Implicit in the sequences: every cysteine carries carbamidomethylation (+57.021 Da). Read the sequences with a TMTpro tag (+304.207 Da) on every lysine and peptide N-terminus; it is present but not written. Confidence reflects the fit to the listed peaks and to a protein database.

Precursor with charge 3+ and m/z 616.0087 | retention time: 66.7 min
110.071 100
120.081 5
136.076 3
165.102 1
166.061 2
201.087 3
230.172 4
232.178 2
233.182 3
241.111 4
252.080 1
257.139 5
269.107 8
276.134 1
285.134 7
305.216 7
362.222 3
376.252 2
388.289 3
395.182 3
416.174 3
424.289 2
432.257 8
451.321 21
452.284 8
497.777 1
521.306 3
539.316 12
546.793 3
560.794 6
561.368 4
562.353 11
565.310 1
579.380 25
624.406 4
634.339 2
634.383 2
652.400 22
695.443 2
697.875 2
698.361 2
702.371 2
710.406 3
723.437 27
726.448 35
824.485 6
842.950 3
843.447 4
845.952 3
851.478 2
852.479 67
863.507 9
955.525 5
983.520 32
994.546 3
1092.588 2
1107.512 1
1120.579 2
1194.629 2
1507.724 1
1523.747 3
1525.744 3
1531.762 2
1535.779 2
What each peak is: y1 +K (451.321), y2 +Q (579.380), y3 +F (726.448), y4 +H (863.507), y4^2 (432.257), y5 +M (994.546), y5^2 (497.777), y7 +AE (1194.629), y9^2 +SL (697.875), b1 +F (452.284), b2 +S (539.316), b3 +L (652.400), b4 +A (723.437), b5 +E (852.479), b6 +M (983.520), b7 +H (1120.579), b7^2 (560.794), b9^2 +FQ (698.361), y2-H2O (561.368), y2-NH3 (562.353), b2-H2O (521.306), a1 (424.289), a3 (624.406), a4 (695.443), a5 (824.485), a6 (955.525), a7 (1092.588), internal AE (201.087), internal MH-CO (241.111), internal HF-CO (257.139), internal MH (269.107), internal FQ (276.134), internal HF (285.134), internal MHF (416.174), imm(H) (110.071), imm(F) (120.081), whole tag (305.216)
What it could be: {"FSLAEMHFQK": "99%"}
Chemical formula: C73[13C]14H134N16[15N]4O21S; Monoisotopic mass: 1845.0104 Da; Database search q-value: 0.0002; Protein match: Cell division cycle protein 27 homolog (CDC27, P30260); Position in protein: 651-660; Observed mass: 1845.004 Da; Residues the ladder does not order: none

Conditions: Sample species: Homo sapiens. The sample: material: cells. Proteins were cut into peptides with trypsin. Fragmentation technique: HCD.